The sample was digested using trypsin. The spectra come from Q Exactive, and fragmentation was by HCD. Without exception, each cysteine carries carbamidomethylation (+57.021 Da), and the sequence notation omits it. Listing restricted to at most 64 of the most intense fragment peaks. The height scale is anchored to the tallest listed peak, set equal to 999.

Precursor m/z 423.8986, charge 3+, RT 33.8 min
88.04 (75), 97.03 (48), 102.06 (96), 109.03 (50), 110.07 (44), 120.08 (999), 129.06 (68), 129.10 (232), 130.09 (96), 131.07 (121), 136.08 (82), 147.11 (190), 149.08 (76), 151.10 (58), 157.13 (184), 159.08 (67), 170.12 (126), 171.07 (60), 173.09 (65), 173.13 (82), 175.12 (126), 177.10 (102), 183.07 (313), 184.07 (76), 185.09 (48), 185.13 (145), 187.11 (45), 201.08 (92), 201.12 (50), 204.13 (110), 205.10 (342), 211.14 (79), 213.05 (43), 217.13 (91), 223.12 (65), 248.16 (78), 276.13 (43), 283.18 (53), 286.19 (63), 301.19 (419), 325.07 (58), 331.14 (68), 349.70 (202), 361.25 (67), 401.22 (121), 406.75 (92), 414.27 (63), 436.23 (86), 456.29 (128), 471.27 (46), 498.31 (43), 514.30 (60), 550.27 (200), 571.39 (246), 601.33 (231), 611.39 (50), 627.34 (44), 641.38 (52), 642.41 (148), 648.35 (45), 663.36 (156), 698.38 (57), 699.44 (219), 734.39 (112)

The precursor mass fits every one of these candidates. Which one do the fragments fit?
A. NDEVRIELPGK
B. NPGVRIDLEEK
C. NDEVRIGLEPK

It's A: NDEVRIELPGK.

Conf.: confident
Assigned peaks: 147.11 (y1) | 204.13 (y2) | 301.19 (y3) | 151.10 (y3++) | 414.27 (y4) | 406.75 (y7++) | 456.29 (y8++) | 129.10 (y1-H2O) | 130.09 (y1-NH3) | 187.11 (y2-NH3) | 283.18 (y3-H2O) | 213.05 (b2-NH3) | 88.04 (Imm-D) | 102.06 (Imm-E)